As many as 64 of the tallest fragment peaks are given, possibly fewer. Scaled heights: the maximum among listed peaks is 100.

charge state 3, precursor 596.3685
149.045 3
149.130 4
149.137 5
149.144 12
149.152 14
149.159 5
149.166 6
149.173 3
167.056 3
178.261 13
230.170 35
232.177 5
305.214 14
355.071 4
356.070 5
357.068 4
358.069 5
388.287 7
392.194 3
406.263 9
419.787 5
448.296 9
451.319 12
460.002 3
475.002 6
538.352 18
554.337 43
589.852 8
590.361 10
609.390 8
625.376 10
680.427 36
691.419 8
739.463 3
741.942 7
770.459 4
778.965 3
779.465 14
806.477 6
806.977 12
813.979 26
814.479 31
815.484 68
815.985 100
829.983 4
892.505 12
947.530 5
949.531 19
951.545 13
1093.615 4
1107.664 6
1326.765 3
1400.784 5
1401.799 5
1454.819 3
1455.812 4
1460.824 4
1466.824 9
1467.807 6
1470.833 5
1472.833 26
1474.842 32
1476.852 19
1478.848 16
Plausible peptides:
* [TMTpro]-TK[TMTpro]GPDAASK[TMTpro], probability 99%
Calculated mass: 1786.0770 Da
Mass error: +3.7 ppm
Intensity explained: 28%
From protein: 26S proteasome regulatory subunit 4 (Psmc1, P62192)
Species: Mus musculus
Observed mass: 1786.084 Da
Order not shown by the fragments: P4-D5
Interpreted peaks: 554.337 (b5++), 680.427 (y4), 949.531 (y7), 538.352 (y2), 305.214 (whole tag), 451.319 (y1), 892.505 (y6), 625.376 (b7++), 590.361 (parent-H2O+++), 406.263 (b1), 448.296 (b3++), 691.419 (y8++), 589.852 (b6++), 609.390 (y3), 1107.664 (b5), 419.787 (b2++)

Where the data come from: Sample origin: Mus musculus. Conditions of this sample: material: heart. The digesting enzyme was trypsin. Acquisition details: instrument Orbitrap Fusion Lumos, fragmentation HCD.